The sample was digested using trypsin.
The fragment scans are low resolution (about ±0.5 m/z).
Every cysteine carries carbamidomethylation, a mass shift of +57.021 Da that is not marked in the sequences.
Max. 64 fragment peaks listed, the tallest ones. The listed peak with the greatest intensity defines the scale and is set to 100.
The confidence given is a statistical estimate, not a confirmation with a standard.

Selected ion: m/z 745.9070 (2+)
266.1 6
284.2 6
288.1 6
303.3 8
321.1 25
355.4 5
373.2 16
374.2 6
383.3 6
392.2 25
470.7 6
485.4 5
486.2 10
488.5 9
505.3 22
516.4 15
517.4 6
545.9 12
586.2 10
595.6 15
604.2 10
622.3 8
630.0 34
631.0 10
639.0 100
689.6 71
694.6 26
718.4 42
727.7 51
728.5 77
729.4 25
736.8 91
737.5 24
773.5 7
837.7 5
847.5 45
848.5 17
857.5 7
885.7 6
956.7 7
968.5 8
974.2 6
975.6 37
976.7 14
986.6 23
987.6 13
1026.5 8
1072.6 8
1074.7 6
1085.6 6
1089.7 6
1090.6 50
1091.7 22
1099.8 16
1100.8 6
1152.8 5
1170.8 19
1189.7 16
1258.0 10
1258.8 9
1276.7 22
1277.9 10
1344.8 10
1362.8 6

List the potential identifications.
1. LTSVDKENVLASSK (firm, 99%)

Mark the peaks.
m/z 639.0: y12++
m/z 736.8: precursor-H2O++
m/z 689.6: y13++
m/z 1090.6: y10+
m/z 847.5: y8+
m/z 718.4: y7+
m/z 975.6: y9+
m/z 392.2: y4+
m/z 321.1: y3+
m/z 986.6: b9+
m/z 1276.7: y12+
m/z 1091.7: y10+ isotope
m/z 505.3: y5+
m/z 1170.8: b11+
m/z 848.5: y8+ isotope
m/z 1189.7: y11+
m/z 373.2: a4+
m/z 595.6: y11++
m/z 516.4: b5+
m/z 976.7: y9+ isotope
m/z 987.6: b9+ isotope
m/z 545.9: y10++
m/z 1277.9: y12+ isotope
m/z 1344.8: b13+
m/z 488.5: y9++
m/z 1072.6: y10-H2O+
m/z 968.5: b9-H2O+
m/z 303.3: y3-H2O+
m/z 773.5: b7+
m/z 284.2: b3-H2O+
m/z 383.3: b4-H2O+
m/z 517.4: b5+ isotope
m/z 1152.8: b11-H2O+

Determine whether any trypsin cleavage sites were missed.
No cut occurred after K6, so the count is 1.

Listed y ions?
y3, y4, y5, y7, y8, y9, y10, y11, y12 and y13.

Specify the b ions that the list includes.
b5, b7, b9, b11 and b13.

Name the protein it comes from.
3-isopropylmalate dehydrogenase (leuB, P65100), residues 180 to 193.